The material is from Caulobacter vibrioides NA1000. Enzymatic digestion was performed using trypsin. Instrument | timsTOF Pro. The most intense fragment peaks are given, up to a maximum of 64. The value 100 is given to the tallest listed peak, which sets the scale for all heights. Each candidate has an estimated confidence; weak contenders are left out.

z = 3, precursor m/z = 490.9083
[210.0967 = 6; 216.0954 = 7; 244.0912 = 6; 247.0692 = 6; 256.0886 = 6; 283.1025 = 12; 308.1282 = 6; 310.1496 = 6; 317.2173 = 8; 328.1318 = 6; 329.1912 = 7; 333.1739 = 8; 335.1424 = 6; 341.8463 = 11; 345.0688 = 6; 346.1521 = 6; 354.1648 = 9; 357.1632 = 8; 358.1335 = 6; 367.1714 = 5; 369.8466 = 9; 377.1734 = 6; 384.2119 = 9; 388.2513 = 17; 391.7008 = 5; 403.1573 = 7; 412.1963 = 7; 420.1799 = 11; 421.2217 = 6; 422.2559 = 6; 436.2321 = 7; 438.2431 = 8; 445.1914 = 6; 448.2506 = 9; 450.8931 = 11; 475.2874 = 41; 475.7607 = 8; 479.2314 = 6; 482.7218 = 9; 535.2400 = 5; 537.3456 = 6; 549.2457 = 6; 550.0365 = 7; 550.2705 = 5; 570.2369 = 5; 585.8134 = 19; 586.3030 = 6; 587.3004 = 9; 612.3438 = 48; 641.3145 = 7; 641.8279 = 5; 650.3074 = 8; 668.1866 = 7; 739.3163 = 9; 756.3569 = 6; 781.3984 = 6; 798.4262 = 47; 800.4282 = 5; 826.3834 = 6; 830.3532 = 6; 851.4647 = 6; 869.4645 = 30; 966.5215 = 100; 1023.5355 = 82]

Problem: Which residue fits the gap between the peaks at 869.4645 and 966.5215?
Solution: It works out to 97.0570, which fits proline (P) (residue mass 97.0528).

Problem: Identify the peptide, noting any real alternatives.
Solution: GGGEFGPAWHSAGLK - firm

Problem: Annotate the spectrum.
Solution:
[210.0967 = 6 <none>; 216.0954 = 7 <none>; 244.0912 = 6 <internal GGE>; 247.0692 = 6 <none>; 256.0886 = 6 <none>; 283.1025 = 12 <b4-18>; 308.1282 = 6 <none>; 310.1496 = 6 <none>; 317.2173 = 8 <y3>; 328.1318 = 6 <none>; 329.1912 = 7 <none>; 333.1739 = 8 <none>; 335.1424 = 6 <none>; 341.8463 = 11 <none>; 345.0688 = 6 <none>; 346.1521 = 6 <none>; 354.1648 = 9 <none>; 357.1632 = 8 <none>; 358.1335 = 6 <none>; 367.1714 = 5 <none>; 369.8466 = 9 <none>; 377.1734 = 6 <none>; 384.2119 = 9 <none>; 388.2513 = 17 <y4>; 391.7008 = 5 <none>; 403.1573 = 7 <none>; 412.1963 = 7 <internal GPAW>; 420.1799 = 11 <none>; 421.2217 = 6 <none>; 422.2559 = 6 <none>; 436.2321 = 7 <none>; 438.2431 = 8 <none>; 445.1914 = 6 <none>; 448.2506 = 9 <none>; 450.8931 = 11 <none>; 475.2874 = 41 <y5>; 475.7607 = 8 <none>; 479.2314 = 6 <none>; 482.7218 = 9 <none>; 535.2400 = 5 <none>; 537.3456 = 6 <none>; 549.2457 = 6 <none>; 550.0365 = 7 <none>; 550.2705 = 5 <none>; 570.2369 = 5 <none>; 585.8134 = 19 <y11(2+)>; 586.3030 = 6 <none>; 587.3004 = 9 <none>; 612.3438 = 48 <y6>; 641.3145 = 7 <y12-18(2+)>; 641.8279 = 5 <none>; 650.3074 = 8 <internal PAWHSA>; 668.1866 = 7 <none>; 739.3163 = 9 <none>; 756.3569 = 6 <none>; 781.3984 = 6 <y7-17>; 798.4262 = 47 <y7>; 800.4282 = 5 <none>; 826.3834 = 6 <none>; 830.3532 = 6 <none>; 851.4647 = 6 <y8-18>; 869.4645 = 30 <y8>; 966.5215 = 100 <y9>; 1023.5355 = 82 <y10>]

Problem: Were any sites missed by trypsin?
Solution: No, none.

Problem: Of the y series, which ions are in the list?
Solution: y3, y4, y5, y6, y7, y8, y9, y10 and y11.